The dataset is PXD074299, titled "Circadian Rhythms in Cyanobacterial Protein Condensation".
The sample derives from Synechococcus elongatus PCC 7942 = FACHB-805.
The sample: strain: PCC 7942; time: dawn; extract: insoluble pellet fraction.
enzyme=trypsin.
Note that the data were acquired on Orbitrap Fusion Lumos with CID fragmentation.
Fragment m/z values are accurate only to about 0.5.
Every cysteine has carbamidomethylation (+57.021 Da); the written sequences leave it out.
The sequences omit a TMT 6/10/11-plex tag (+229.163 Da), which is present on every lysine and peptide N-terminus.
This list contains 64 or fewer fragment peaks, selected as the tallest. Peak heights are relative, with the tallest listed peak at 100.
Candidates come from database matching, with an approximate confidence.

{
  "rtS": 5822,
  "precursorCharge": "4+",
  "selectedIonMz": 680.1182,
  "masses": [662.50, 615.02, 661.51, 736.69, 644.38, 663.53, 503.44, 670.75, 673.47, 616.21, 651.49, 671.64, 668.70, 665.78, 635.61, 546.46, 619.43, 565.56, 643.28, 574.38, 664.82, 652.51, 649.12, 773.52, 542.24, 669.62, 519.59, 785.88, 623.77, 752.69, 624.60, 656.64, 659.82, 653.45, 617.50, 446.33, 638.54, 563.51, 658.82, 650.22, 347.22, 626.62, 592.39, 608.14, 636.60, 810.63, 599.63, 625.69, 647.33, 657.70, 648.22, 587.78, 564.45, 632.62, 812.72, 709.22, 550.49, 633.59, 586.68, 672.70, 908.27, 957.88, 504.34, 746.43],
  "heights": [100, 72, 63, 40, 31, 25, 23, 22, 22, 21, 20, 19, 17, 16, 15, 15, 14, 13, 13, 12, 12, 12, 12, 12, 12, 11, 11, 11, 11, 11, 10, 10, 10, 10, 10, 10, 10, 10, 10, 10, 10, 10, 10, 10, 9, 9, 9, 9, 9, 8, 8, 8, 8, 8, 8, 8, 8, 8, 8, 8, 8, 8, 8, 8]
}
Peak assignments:
347.22: y3
446.33: y4
503.44: y5
504.34: y5 isotope
563.51: b3
586.68: y14^2+
651.49: y15^2+
673.47: y7
736.69: y17^2+
773.52: b5
785.88: y18^2+
What it could be:
#1 FSVPILCTVIGEGGSGGALGIGVGDR (prob. 0.90)
Modified residues: only the fixed ones
Formula: C116[13C]4H198N31[15N]O37S
Calculated mass: 2716.4421 Da
Precursor mass error: +0.6 ppm
Matched intensity: 17%
Bonds covered: 10 of 25
Species: Synechococcus elongatus